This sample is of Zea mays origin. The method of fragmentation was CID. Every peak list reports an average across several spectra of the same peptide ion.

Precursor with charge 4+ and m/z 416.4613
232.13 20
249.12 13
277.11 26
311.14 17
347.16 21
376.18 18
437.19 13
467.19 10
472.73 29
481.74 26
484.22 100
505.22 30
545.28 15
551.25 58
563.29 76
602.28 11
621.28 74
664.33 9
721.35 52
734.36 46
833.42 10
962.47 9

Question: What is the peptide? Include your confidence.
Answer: FEVEPVEVIHHDGR
Conf.: 99%
Alternatives: none found

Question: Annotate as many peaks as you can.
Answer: 484.22: y4, 621.28: y5, 734.36: y6, 505.22: b4, 472.73: y8-H2O(2+), 481.74: y8(2+), 277.11: b2, 347.16: y3, 232.13: y2, 376.18: b3, 311.14: y5(2+), 249.12: a2, 833.42: y7, 467.19: y4-NH3, 962.47: y8

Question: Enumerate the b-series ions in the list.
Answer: b2, b3 and b4.

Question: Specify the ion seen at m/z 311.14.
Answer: Peak at m/z 311.14, assigned y5(2+): the last 5 residues (HHDGR), charge 2+.

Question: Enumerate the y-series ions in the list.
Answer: y2, y3, y4, y5, y6, y7 and y8.